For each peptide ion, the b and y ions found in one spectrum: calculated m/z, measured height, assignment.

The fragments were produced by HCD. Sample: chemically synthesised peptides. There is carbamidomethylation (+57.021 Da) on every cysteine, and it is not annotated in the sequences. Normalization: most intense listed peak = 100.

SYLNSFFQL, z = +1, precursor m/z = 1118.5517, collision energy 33
(251.103,100) b(2)
(364.187,48) b(3)
(565.262,43) b(5)
(260.160,37) y(2)
(478.230,32) b(4)
(407.229,26) y(3)
(712.330,17) b(6)
(859.398,9) b(7)
(554.297,4) y(4)

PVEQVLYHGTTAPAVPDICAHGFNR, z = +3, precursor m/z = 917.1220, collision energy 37
(1186.542,100) y(10)
(974.463,34) y(8)
(593.775,31) y(10)²⁺
(861.378,28) y(7)
(326.171,27) b(3)
(197.128,26) b(2)
(454.230,24) b(4)
(493.252,24) y(4)
(630.311,22) y(5)
(701.348,22) y(6)
(553.298,17) b(5)
(1453.700,17) y(13)
(1089.489,14) y(9)
(487.735,10) y(8)²⁺
(966.504,10) b(8)
(1296.658,10) b(12)
(175.119,9) y(1)
(829.445,7) b(7)
(431.193,6) y(7)²⁺
(545.248,6) y(9)²⁺
(1285.611,6) y(11)
(436.230,5) y(3)
(512.267,5) b(9)²⁺
(562.790,5) b(10)²⁺
(1225.621,5) b(11)
(1464.748,5) b(14)
(648.833,4) b(12)²⁺
(1023.526,4) b(9)
(1124.573,4) b(10)
(1356.648,4) y(12)
(289.162,3) y(2)
(315.659,3) y(5)²⁺
(643.309,3) y(11)²⁺
(727.354,3) y(13)²⁺
(1524.738,3) y(14)
(483.756,2) b(8)²⁺
(697.359,2) b(13)²⁺
(732.878,2) b(14)²⁺
(1563.817,2) b(15)
(1625.785,2) y(15)
(1783.854,2) y(17)

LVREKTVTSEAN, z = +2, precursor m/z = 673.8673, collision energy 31
(607.841,100) b(11)²⁺
(572.322,70) b(10)²⁺
(826.515,56) b(7)
(927.562,32) b(8)
(626.398,21) b(5)
(1143.637,16) b(10)
(204.098,14) y(2)
(507.801,14) b(9)²⁺
(1014.594,14) b(9)
(464.285,12) b(8)²⁺
(727.446,12) b(6)
(133.061,11) y(1)
(521.220,10) y(5)
(213.160,8) b(2)
(498.303,8) b(4)
(333.140,7) y(3)
(369.261,7) b(3)
(420.173,7) y(4)
(364.227,3) b(6)²⁺
(413.761,3) b(7)²⁺

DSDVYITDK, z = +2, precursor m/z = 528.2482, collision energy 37
(363.187,100) y(3)
(639.335,65) y(5)
(318.093,50) b(3)
(476.271,41) y(4)
(262.140,40) y(2)
(203.066,30) b(2)
(147.113,29) y(1)
(738.403,22) y(6)
(853.430,20) y(7)
(417.162,5) b(4)
(940.462,1) y(8)

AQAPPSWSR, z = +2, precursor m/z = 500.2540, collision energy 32
(729.368,100) y(6)
(365.188,98) y(6)²⁺
(800.405,89) y(7)
(200.103,83) b(2)
(632.315,49) y(5)
(271.140,23) b(3)
(316.661,13) y(5)²⁺
(175.119,8) y(1)
(535.262,6) y(4)
(400.706,4) y(7)²⁺
(448.230,2) y(3)
(262.151,1) y(2)

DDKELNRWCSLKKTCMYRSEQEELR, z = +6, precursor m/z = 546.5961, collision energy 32
(288.203,100) y(2)
(546.288,97) y(4)
(417.246,63) y(3)
(175.119,48) y(1)
(605.297,28) y(9)²⁺
(577.271,15) y(13)³⁺
(529.257,12) b(8)²⁺
(670.817,12) y(10)²⁺
(619.970,11) y(14)³⁺
(231.061,10) b(2)
(801.356,10) y(12)²⁺
(488.199,9) b(4)
(523.765,9) y(8)²⁺
(515.921,5) b(12)³⁺
(674.347,5) y(5)
(715.326,5) b(6)
(750.832,5) y(11)²⁺
(865.403,5) y(13)²⁺
(359.156,4) b(3)
(436.217,4) b(7)²⁺
(601.283,4) b(5)
(686.675,4) y(16)³⁺
(645.645,3) b(15)³⁺
(652.788,3) b(10)²⁺
(657.664,3) y(15)³⁺
(144.605,2) y(2)²⁺
(558.619,2) b(13)³⁺
(592.302,2) b(14)³⁺

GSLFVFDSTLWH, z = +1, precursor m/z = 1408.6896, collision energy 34
(156.077,100) y(1)
(342.156,71) y(2)
(405.213,50) b(4)
(504.282,36) b(5)
(258.145,24) b(3)
(643.320,20) y(5)
(455.240,16) y(3)
(766.377,13) b(7)
(758.347,11) y(6)
(556.288,8) y(4)

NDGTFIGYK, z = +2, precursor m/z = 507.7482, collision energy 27
(785.419,100) y(7)
(230.077,67) b(2)
(367.198,67) y(3)
(627.350,47) y(5)
(480.282,42) y(4)
(900.446,33) y(8)
(728.398,19) y(6)
(147.113,17) y(1)
(310.176,11) y(2)
(287.099,7) b(3)
(388.146,6) b(4)
(314.179,2) y(5)²⁺
(364.703,2) y(6)²⁺
(450.727,1) y(8)²⁺

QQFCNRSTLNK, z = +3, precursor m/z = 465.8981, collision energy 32
(570.285,100) y(9)²⁺
(496.751,99) y(8)²⁺
(147.113,50) y(1)
(416.735,47) y(7)²⁺
(261.156,41) y(2)
(625.291,17) b(10)²⁺
(359.714,9) y(6)²⁺
(374.240,9) y(3)
(257.124,6) b(2)
(562.320,6) y(5)
(568.269,6) b(9)²⁺
(475.287,5) y(4)
(634.314,5) y(10)²⁺
(832.464,5) y(7)
(992.494,4) y(8)
(404.193,3) b(3)
(511.727,2) b(8)²⁺
(718.421,1) y(6)
(1139.563,1) y(9)

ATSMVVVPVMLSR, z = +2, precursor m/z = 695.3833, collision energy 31
(702.397,100) y(6)
(900.534,91) y(8)
(801.465,56) y(7)
(999.602,33) y(9)
(490.233,16) b(5)
(391.165,11) b(4)
(589.301,10) b(6)
(260.124,7) b(3)
(1217.674,6) y(11)
(173.092,5) b(2)
(1130.642,5) y(10)
(175.119,4) y(1)
(262.151,3) y(2)
(351.702,2) y(6)²⁺
(375.235,2) y(3)
(401.236,2) y(7)²⁺
(506.276,2) y(4)
(605.344,2) y(5)
(688.370,2) b(7)

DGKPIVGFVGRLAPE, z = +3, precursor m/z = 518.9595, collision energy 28
(245.113,100) y(2)
(642.357,59) y(6)
(655.883,58) b(13)²⁺
(667.377,26) b(7)
(741.425,22) y(7)
(814.446,19) b(8)
(511.287,15) b(5)
(148.060,12) y(1)
(610.356,10) b(6)
(620.364,10) b(12)²⁺
(945.515,8) y(9)
(371.216,7) y(7)²⁺
(563.822,7) b(11)²⁺
(301.151,6) b(3)
(407.727,4) b(8)²⁺
(316.150,3) y(3)
(334.192,3) b(7)²⁺
(888.494,3) y(8)
(444.751,2) y(8)²⁺
(704.409,2) b(14)²⁺
(305.682,1) b(6)²⁺
(473.261,1) y(9)²⁺

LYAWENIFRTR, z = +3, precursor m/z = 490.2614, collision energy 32
(596.815,100) y(9)²⁺
(597.309,64) b(9)²⁺
(678.346,33) y(10)²⁺
(561.296,23) y(8)²⁺
(277.155,7) b(2)
(403.735,7) y(6)²⁺
(468.257,6) y(7)²⁺
(175.119,3) y(1)
(276.167,1) y(2)

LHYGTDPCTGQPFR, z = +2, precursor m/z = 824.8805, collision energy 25
(962.451,100) y(8)
(251.150,98) b(2)
(1398.611,87) y(12)
(768.338,46) y(13)²⁺
(687.310,42) b(6)
(1235.547,42) y(11)
(414.214,38) b(3)
(419.240,13) y(3)
(699.809,12) y(12)²⁺
(1077.478,12) y(9)
(1230.521,8) b(11)
(1178.526,7) y(10)
(471.235,5) b(4)
(572.283,5) b(5)
(175.119,4) y(1)
(604.320,3) y(5)
(705.368,3) y(6)
(481.729,2) y(8)²⁺
(547.299,2) y(4)
(865.398,2) y(7)
(1474.642,2) b(13)